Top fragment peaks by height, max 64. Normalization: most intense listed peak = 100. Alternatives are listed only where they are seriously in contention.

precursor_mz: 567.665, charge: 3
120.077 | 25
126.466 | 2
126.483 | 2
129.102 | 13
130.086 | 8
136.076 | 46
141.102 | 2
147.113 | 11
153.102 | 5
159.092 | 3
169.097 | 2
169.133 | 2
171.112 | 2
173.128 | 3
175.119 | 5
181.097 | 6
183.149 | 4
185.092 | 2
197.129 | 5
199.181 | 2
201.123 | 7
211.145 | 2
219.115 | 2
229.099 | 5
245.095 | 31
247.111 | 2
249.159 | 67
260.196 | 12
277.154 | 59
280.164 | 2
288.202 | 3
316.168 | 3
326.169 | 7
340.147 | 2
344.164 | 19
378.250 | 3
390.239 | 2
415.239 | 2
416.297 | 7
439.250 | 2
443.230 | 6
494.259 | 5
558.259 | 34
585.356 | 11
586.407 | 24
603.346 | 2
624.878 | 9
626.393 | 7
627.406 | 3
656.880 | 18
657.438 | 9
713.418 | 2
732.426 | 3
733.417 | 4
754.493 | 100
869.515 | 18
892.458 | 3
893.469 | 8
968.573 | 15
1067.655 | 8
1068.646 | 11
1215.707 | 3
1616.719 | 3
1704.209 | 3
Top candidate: YLLPM(+15.99)VVDPAGIIRK
Posterior probability: 98%
Also possible: none found
Modifications: oxidation on M5
Calculated mass: 1699.9695 Da
Explained intensity: 69%
Backbone bonds with an ion: 9 of 14
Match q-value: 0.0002
Residues the ladder does not order: Y1-L2, P4-M5, G11-I12, I13-R14
Fragment assignments: y1-H2O (129.10); y1-NH3 (130.09); imm(Y) (136.08); internal-PA-CO (141.10); y1 (147.11); internal-PA (169.10); internal-GI (171.11); internal-LP-CO (183.15); internal-LP (211.15); internal-M(+15.99)V-CO (219.12); internal-PM(+15.99) (245.10); internal-M(+15.99)V (247.11); a2 (249.16); b2 (277.15); internal-PM(+15.99)V (344.16); b3 (390.24); y3 (416.30); internal-PM(+15.99)VV (443.23); internal-PM(+15.99)VVD (558.26); y5 (586.41); y6 (657.44); y7 (754.49); y8 (869.52); y10 (1067.66)

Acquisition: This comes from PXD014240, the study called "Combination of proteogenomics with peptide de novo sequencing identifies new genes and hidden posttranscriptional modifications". The specimen is from Sordaria macrospora. Experimental condition: strain: R19027 (wild type); genotype: wild type; genome: PRJNA391581; material: mycelium; time: 7 days; medium: BMM liquid medium; method: trypsin digestion, pH 8. Digested with trypsin.